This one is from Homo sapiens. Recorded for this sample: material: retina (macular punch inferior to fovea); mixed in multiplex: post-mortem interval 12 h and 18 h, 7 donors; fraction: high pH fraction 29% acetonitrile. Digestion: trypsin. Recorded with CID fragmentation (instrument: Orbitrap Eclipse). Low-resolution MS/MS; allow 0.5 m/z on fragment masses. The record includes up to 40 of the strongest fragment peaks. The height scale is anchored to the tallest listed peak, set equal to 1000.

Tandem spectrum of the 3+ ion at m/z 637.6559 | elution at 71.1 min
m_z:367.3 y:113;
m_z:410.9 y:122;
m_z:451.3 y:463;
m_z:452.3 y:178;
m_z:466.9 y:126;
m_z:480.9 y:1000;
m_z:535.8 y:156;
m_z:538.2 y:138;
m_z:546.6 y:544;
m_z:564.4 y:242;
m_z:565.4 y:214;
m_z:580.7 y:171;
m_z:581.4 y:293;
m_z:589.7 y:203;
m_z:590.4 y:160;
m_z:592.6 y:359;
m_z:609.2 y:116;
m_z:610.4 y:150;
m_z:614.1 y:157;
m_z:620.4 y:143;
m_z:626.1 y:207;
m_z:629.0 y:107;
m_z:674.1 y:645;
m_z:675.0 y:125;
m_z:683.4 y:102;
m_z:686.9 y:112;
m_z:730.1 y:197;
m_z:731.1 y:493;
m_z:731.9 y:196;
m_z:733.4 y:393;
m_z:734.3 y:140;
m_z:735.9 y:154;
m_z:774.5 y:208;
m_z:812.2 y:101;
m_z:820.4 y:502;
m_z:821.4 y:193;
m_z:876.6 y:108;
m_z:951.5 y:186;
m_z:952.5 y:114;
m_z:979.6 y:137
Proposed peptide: [TMTpro]-GQLGNWMSPADFQR (good)
Mods: a TMTpro tag on the N-terminus | Calculated monoisotopic mass: 1909.9430 Da | Bonds covered: 5 of 13 | Source protein: Phosphoenolpyruvate carboxykinase [GTP], mitochondrial (PCK2, Q16822) | Protein's organism: Homo sapiens | Neutral mass: 1909.946 Da
Peak labels: {"367.3": "y6(2+)", "410.9": "y7(2+)", "480.9": "b6(2+)", "546.6": "b7(2+)", "565.4": "y4", "674.1": "b10(2+)", "733.4": "y6", "734.3": "y6 13C", "774.5": "b5", "820.4": "y7", "821.4": "y7 13C", "951.5": "y8", "952.5": "y8 13C"}